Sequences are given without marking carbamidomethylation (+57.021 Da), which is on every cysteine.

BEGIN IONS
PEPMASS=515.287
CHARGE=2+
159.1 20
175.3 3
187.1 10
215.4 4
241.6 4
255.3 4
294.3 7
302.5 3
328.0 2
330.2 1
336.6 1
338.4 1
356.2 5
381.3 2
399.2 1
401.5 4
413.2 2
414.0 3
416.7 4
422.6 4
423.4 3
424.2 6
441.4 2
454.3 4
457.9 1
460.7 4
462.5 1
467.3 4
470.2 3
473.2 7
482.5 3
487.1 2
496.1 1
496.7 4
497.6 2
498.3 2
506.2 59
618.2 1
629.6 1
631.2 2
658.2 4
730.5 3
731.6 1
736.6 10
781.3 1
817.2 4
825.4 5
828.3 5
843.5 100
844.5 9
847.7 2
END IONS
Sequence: SVLTFTSFK
Assignment confidence: 95%
Not ruled out: none found
Mods: none
Intensity explained: 66%
Backbone bonds with an ion: 5 of 8
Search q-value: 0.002
Protein match: GMC oxidoreductase (M408DRAFT_290573, A0A0C3AT13)
Protein's organism: Serendipita vermifera
Neutral mass: 1028.559 Da
Stretches of unproven order: S1-V2, F5-T6, F8-K9
Fragment annotation:
y7 843.5
parent-H2O^2 506.2
a2 159.1
b2 187.1
b7 736.6
y7 iso1 844.5
y2 294.3
b4 401.5
y6 730.5
y3 381.3
y6 iso1 731.6

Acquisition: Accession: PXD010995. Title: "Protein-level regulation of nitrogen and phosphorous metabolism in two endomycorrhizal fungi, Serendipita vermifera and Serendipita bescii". Sample: Serendipita vermifera MAFF 305830. The study characterises how two endomycorrhizal Serendipitaceae fungi, Serendipita vermifera and Serendipita bescii, respond at the protein level to nitrogen or phosphorus starvation in vitro. Each fungus was grown in control, nitrogen-starved and phosphorus-starved conditions in biological triplicate, and the culture supernatant proteome was profiled, mostly with duplicate injections. Experimental condition: method: 2D LC-MS/MS, LTQ Orbitrap. Peptides were generated by digestion with trypsin. Fragment m/z values are accurate only to about 0.5.